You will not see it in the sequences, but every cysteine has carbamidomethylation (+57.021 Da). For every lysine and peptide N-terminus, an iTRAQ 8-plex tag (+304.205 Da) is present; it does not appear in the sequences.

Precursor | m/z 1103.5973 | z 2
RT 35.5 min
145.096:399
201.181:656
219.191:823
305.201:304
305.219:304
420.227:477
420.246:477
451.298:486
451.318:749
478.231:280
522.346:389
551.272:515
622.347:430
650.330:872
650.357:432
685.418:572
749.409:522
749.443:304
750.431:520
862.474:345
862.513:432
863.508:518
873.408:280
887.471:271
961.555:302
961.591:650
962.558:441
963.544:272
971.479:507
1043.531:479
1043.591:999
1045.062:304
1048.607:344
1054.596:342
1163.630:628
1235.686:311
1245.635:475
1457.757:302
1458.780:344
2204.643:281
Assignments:
451.318: y1+ +K
522.346: y2+ +A
685.418: y3+ +Y
887.471: y5+ +SD
1245.635: y9+
1457.757: y11+ +LV
420.246: b1+ +D
551.272: b2+ +M
650.357: b3+ +V
749.409: b4+ +V
862.513: b5+ +L
961.555: b6+ +V
1048.607: b7+ +S
1163.630: b8+ +D
622.347: a3+
Interpretation: DMVVLVSDGVSDYAK, probability 99%
PTMs: only the fixed ones | Calculated mass: 2205.1812 Da | Intensity explained: 37% | Backbone bonds with an ion: 12 of 14 | Measured neutral mass: 2205.180 Da | Order taken from the database: G9-V10, S11-D12

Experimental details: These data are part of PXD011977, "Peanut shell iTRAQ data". The sample under study is from Arachis hypogaea. Conditions of this sample: run type: fraction series; material: shell; extract: high-pH reversed-phase peptide fraction; itraq channels: mixed treatment conditions. Digestion: trypsin. What were the spectra measured on? TripleTOF 5600.